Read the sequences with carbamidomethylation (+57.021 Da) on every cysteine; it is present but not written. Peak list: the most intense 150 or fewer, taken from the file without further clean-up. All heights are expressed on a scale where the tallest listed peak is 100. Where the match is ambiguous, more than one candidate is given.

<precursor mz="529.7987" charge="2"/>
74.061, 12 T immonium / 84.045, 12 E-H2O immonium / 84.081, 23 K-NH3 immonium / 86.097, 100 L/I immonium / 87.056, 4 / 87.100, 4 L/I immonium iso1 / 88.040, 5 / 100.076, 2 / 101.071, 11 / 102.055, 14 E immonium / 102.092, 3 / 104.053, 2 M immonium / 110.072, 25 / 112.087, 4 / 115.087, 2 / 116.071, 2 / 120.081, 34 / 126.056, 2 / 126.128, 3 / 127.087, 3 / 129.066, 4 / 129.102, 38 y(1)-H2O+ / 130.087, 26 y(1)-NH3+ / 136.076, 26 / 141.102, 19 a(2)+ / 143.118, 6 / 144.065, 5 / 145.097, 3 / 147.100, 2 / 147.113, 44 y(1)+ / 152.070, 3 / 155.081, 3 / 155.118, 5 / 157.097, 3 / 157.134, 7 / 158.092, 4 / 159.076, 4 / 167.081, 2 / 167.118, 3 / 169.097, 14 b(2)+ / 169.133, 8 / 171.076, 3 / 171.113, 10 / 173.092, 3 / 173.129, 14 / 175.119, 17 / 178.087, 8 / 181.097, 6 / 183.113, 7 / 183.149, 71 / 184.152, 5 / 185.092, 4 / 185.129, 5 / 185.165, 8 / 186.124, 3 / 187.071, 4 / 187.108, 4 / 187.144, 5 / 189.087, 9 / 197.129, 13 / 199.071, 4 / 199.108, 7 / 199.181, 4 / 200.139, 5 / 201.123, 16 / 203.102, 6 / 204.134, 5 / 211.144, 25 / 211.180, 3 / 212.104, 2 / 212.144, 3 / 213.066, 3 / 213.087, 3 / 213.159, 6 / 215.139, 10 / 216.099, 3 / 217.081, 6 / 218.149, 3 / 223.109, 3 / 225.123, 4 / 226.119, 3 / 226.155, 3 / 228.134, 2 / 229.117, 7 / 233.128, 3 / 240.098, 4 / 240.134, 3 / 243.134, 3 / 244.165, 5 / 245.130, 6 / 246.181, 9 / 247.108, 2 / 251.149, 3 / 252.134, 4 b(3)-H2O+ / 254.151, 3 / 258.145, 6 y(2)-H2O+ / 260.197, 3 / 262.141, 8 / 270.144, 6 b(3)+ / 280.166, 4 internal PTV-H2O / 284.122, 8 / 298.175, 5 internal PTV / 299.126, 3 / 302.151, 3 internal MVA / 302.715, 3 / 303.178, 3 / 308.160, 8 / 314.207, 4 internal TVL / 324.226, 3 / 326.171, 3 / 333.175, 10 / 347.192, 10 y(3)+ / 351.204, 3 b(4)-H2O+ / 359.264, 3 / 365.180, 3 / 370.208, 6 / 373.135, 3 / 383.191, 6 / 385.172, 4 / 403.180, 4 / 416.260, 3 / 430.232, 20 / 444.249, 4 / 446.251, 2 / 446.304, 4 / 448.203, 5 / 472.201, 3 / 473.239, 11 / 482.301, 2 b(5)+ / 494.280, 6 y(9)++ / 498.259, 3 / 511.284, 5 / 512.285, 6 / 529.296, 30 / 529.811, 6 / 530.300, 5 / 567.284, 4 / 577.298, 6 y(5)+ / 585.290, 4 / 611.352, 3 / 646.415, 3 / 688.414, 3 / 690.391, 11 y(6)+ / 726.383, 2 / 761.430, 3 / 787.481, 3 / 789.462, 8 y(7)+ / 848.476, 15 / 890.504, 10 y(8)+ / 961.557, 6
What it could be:
1. APTVLMVAEK, probability 99%
PTMs: none
Formula: C47H83N11O14S
Calculated monoisotopic mass: 1057.5842 Da
Share of listed intensity explained: 33%
Cleavages seen: 7 of 9
Protein: DNA topoisomerase (top-3b, H1UBJ9)
Location: 2-11
Taxon: Caenorhabditis elegans
Observed mass: 1057.583 Da

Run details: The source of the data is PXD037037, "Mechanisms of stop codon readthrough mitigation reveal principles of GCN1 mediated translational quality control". Species in the dataset: Caenorhabditis elegans and Homo sapiens. Worm lysates were used for GFP-Trap or UV-crosslinked biotinylated-probe mRNA pull-down. Bound proteins were digested on-bead with the iST kit (trypsin) and measured label-free on a Q Exactive HF. Proteins were digested with trypsin. These are HCD spectra acquired on Q Exactive HF.